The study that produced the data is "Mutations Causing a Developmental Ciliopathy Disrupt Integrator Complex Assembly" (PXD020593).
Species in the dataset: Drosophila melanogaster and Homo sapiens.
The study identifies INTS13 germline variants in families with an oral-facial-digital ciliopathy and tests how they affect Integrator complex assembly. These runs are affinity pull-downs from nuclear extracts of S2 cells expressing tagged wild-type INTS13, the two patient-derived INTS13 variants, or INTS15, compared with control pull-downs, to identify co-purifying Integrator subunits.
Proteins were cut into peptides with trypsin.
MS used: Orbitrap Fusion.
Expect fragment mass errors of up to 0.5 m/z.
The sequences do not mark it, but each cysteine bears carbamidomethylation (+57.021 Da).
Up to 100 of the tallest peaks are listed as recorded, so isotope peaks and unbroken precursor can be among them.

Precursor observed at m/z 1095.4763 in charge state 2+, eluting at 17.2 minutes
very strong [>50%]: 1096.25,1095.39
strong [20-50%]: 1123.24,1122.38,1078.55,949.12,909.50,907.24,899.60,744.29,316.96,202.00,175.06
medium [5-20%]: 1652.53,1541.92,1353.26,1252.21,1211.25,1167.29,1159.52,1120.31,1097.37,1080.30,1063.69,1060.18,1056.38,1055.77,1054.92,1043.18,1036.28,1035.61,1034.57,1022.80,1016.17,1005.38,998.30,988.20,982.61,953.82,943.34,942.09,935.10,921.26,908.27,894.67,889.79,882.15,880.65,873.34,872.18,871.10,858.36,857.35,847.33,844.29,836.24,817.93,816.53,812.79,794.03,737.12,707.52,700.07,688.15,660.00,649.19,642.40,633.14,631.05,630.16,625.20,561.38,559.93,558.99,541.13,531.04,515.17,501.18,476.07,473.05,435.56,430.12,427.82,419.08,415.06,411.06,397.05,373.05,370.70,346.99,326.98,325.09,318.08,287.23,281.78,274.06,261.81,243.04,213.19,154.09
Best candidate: NSDIETCTM[Oxidation]SQYNEQVVR
Confidence in the match: 0.99
PTMs: oxidation on M9
Chemical formula: C87H140N26O36S2
Theoretical neutral mass: 2188.9365 Da
Matched intensity: 22%
Bonds covered: 14 of 17
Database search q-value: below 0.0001
From protein: Uncharacterized protein, isoform B (Dmel\CG10600, B7YZX6)
Residues: 625-642
Species: Drosophila melanogaster
Explained peaks:
- y1, 175.06
- b2, 202.00
- y2, 274.06
- b3, 316.96
- y3, 373.05
- b4, 430.12
- y4, 501.18
- a5, 531.04
- b5-H2O, 541.13
- b5, 558.99
- y5, 630.16
- y6, 744.29
- y13++, 816.53
- y7, 907.24
- y7 isotope, 908.27
- b8, 921.26
- y8, 1035.61
- y9, 1122.38